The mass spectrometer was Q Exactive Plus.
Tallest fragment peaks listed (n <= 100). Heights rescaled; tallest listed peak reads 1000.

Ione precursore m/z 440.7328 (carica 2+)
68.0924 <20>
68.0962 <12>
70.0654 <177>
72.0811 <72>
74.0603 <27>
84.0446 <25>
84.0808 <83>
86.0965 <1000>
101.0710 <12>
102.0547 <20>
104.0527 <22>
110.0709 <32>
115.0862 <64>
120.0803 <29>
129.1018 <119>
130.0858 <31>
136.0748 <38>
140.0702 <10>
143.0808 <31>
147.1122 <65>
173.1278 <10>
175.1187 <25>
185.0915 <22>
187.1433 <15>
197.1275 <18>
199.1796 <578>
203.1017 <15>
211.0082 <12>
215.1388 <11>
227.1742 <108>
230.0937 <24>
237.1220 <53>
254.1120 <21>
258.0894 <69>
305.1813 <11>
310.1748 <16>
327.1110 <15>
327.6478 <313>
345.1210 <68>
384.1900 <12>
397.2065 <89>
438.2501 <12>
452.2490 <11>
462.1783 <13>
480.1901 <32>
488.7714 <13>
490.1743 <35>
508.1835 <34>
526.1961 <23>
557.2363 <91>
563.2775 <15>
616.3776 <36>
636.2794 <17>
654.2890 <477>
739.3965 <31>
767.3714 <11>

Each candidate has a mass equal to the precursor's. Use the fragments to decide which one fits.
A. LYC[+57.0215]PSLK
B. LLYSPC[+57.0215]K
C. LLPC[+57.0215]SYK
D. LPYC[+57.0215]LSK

Chosen: C (LLPC[+57.0215]SYK).

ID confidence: 99%
Peaks accounted for: y(1) +K = 147.11, y(2) +Y = 310.17, y(3) +S = 397.21, y(4) +C[+57.0215] = 557.24, y(5) +P = 654.29, y(5)++ = 327.65, y(6) +L = 767.37, y(6)++ = 384.19, b(2) +LL = 227.17, y(1)-H2O = 129.10, y(1)-NH3 = 130.09, y(5)-H2O = 636.28, a(2) = 199.18, internal-PC[+57.0215]-CO = 230.09, internal-PC[+57.0215] = 258.09, internal-PC[+57.0215]S-H2O = 327.11, internal-PC[+57.0215]S = 345.12, internal-PC[+57.0215]SY = 508.18, imm. P = 70.07, imm. K-NH3 = 84.08, imm. L/I = 86.10, imm. Y = 136.07